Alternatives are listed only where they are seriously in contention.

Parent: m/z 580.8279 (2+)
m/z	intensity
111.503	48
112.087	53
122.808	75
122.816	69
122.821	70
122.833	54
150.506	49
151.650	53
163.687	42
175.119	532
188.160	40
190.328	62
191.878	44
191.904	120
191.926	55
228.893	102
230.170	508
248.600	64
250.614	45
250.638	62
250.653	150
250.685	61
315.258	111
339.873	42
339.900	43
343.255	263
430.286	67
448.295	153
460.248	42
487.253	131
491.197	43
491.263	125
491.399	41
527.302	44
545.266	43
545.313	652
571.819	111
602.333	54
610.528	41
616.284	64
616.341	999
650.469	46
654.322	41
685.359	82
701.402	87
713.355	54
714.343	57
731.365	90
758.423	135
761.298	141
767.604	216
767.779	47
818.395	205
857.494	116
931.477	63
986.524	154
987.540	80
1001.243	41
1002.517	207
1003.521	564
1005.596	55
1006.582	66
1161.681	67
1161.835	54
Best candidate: (+229.16)-ISN(+0.98)GVGVER 0.99
Molecular formula: C46[13C]4H86N13[15N]O17; Monoisotopic mass: 1159.6400 Da; Explained intensity: 52%; Backbone bonds with an ion: 8 of 8; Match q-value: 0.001; Protein's organism: Lacticaseibacillus rhamnosus; Neutral mass: 1159.641 Da; Order taken from the database: none
Ions assigned: immonium R-NH3 at 112.087; y_1+ at 175.119; tag ion at 230.170; a_1+ at 315.258; b_1+ at 343.255; b_2+ at 430.286; y_4+ at 460.248; b_3-H2O+ at 527.302; b_3+ at 545.313; prec-H2O++ at 571.819; b_4+ at 602.333; y_6+ at 616.341; b_5+ at 701.402; y_7-H2O+ at 713.355; y_7-NH3+ at 714.343; y_7+ at 731.365; b_6+ at 758.423; y_8+ at 818.395; b_7+ at 857.494

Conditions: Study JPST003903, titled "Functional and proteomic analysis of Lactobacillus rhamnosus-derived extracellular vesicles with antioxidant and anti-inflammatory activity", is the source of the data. The sample is from Lacticaseibacillus rhamnosus. Conditions of this sample: strain: BS-Pro-8 (KCTC 15876BP); material: bacterial vesicles (extracellular vesicles and cell-derived vesicles, pooled); method: TMT 6-plex, nano-LC C18, Orbitrap Exploris 480; tmt channels: extracellular vesicles and cell-derived vesicles. Digestion protease: trypsin. The method of fragmentation was HCD.